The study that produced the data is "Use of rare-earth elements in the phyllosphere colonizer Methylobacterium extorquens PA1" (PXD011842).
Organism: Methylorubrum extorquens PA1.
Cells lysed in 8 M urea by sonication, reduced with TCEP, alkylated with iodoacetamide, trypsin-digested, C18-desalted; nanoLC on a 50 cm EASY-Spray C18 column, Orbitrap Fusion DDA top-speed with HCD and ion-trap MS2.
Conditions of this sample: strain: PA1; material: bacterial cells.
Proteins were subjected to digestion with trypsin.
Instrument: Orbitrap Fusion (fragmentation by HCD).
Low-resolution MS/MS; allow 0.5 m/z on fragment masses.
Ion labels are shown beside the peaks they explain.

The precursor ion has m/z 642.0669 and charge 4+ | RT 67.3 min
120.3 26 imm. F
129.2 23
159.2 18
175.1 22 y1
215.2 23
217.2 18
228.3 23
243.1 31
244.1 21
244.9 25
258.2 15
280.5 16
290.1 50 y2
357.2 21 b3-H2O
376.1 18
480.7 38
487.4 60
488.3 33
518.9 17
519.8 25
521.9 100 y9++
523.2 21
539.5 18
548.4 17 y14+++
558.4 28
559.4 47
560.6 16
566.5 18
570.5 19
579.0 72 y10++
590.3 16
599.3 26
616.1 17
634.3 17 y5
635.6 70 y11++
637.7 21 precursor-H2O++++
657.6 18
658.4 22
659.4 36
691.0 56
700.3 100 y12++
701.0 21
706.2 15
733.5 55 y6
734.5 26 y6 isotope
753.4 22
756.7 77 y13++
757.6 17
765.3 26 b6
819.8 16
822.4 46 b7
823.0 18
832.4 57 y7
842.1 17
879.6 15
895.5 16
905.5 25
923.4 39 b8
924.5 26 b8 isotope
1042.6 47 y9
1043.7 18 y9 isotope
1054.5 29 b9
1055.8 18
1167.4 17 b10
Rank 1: AFRDC[Carbamidomethyl]DGTMLEINPLVVTKDDR (confidence 99%)
Elemental formula: C108H177N31O37S2; Calculated monoisotopic mass: 2564.2363 Da; Share of listed intensity explained: 50%; Bond coverage: 13 of 21; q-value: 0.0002; From protein: Succinate--CoA ligase [ADP-forming] subunit beta (mtkA, A0A1S1P402); Stretches of unproven order: A1-D6, P14-L15, T18-D20